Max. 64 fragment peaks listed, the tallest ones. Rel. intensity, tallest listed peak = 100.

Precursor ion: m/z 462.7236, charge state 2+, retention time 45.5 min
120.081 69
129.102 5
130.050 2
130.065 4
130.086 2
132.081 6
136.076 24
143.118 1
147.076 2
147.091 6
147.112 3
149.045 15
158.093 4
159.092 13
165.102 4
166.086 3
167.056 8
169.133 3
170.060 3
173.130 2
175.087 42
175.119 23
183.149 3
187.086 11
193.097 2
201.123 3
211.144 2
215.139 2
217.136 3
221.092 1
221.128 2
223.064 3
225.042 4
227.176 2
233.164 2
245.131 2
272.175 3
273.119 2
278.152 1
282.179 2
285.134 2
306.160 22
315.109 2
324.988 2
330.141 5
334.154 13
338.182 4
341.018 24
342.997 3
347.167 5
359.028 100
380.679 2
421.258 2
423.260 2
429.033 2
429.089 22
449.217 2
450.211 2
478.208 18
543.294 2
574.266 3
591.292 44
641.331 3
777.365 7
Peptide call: FWLMGDR
Estimated probability: 99%
Alternatives: -
Modified residues: none | Calculated monoisotopic mass: 923.4324 Da | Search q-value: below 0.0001 | Source protein: Acyl-coenzyme A synthetase ACSM2, mitochondrial (Acsm2, Q8K0L3) | Residues: 442-448 | Species: Mus musculus | Observed mass: 923.433 Da | Order not shown by the fragments: G5-D6
Interpreted peaks: immonium F (120.081) | y1-NH3 (158.093) | immonium W (159.092) | y1 (175.119) | y2-NH3 (273.119) | a2 (306.160) | y3-NH3 (330.141) | b2 (334.154) | y3 (347.167) | y6-NH3^2 (380.679) | y4 (478.208) | y5-NH3 (574.266) | y5 (591.292) | y6 (777.365)

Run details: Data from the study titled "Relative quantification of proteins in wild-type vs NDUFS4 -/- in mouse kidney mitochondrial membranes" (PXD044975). The sample was prepared from Mus musculus. Proteolysis was carried out with trypsin. Acquisition details: instrument Q Exactive HF, fragmentation HCD.